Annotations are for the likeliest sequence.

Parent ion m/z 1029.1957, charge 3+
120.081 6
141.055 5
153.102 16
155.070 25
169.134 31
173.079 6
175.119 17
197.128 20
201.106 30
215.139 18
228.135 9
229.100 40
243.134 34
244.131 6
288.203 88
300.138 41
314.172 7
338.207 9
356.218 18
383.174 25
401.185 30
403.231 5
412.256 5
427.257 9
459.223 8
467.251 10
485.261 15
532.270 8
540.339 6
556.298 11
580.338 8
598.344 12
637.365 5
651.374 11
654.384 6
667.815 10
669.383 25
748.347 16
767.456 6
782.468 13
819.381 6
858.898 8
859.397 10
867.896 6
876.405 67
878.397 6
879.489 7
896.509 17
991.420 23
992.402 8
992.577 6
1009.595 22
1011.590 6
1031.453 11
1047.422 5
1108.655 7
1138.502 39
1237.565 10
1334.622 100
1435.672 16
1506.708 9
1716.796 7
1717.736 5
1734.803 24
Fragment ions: 120.08 -> F immonium, 169.13 -> internal-VP-CO, 175.12 -> y1, 197.13 -> internal-VP, 201.11 -> internal-PM-CO, 215.14 -> a2, 228.14 -> internal-LN, 229.10 -> internal-PM, 243.13 -> b2, 244.13 -> internal-VSG, 288.20 -> y2, 300.14 -> internal-PMA, 314.17 -> internal-ELA, 338.21 -> b3-H2O, 356.22 -> b3, 401.19 -> internal-PMAT, 403.23 -> y3, 412.26 -> internal-LALN, 427.26 -> internal-LELA, 459.22 -> internal-PVFD, 467.25 -> b4-H2O, 485.26 -> b4, 532.27 -> y4, 580.34 -> b5-H2O, 598.34 -> b5, 651.37 -> b6-H2O, 667.82 -> y12++, 669.38 -> b6, 748.35 -> y6, 782.47 -> b7, 819.38 -> y7, 858.90 -> y16-H2O++, 859.40 -> y16-NH3++, 867.90 -> y16++, 876.41 -> y8, 879.49 -> b8-NH3, 896.51 -> b8, 1009.60 -> b9, 1108.66 -> b10, 1138.50 -> y10, 1237.57 -> y11, 1334.62 -> y12, 1435.67 -> y13, 1506.71 -> y14, 1716.80 -> y16-H2O, 1734.80 -> y16
Likeliest peptide: EILELALNLVSGVPMATPVFDGASEEDIR (0.99)
Molecular formula: C136H221N33O46S
Precursor mass error: -1.2 ppm
Bond coverage: 22 of 28
Source protein: DNA-directed RNA polymerase subunit beta (rpoB, A0A291INM5)
Precursor neutral mass: 3084.565 Da

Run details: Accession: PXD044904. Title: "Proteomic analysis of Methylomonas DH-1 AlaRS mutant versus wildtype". The analysed material came from Methylomonas sp. Sample conditions: strain: DH-1; material: cells; medium: nitrate mineral salts medium with 20% methane. The digestion used trypsin. The mass spectrometer used was Q Exactive Plus, with HCD as the fragmentation method.